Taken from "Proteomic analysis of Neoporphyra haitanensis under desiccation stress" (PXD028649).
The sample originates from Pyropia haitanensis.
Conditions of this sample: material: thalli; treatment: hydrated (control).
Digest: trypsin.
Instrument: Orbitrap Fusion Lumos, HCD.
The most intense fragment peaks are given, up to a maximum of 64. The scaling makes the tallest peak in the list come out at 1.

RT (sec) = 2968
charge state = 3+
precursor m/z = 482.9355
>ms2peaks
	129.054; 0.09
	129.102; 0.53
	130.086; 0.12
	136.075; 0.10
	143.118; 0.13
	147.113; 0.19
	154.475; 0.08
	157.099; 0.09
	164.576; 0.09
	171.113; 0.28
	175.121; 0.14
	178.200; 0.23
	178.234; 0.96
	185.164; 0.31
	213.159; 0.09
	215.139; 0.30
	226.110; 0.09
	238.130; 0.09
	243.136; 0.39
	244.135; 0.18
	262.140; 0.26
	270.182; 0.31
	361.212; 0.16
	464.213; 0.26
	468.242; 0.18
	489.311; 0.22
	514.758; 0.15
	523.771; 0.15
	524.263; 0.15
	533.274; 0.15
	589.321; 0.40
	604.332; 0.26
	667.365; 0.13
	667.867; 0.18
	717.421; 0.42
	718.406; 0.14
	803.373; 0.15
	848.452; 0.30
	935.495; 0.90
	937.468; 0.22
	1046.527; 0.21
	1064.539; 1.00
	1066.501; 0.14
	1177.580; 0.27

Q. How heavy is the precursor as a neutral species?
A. The value is 1445.785 Da, the product of (m/z − 1.00728) and 3.

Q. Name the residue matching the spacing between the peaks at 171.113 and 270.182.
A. The observed gap, 99.069, agrees with the residue mass of valine (V), 99.068.

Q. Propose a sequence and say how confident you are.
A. IGVIESMLDKVDK (very high)

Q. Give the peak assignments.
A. y(1)-18 (129.102), y(1)-17 (130.086), a(2) (143.118), y(1) (147.113), GV internal (157.099), b(2) (171.113), VI-28 internal (185.164), VI internal (213.159), IE-28 internal (215.139), IE internal (243.136), y(2)-18 (244.135), y(2) (262.140), b(3) (270.182), y(3) (361.212), y(8)^2 (468.242), y(4) (489.311), y(9)-18^2 (523.771), y(9)-17^2 (524.263), y(10)^2 (589.321), y(5) (604.332), y(12)^2 (667.365), y(12)^2+i (667.867), y(6) (717.421), y(7) (848.452), y(8) (935.495), y(9)-18 (1046.527), y(9) (1064.539)

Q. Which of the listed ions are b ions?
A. b2 and b3.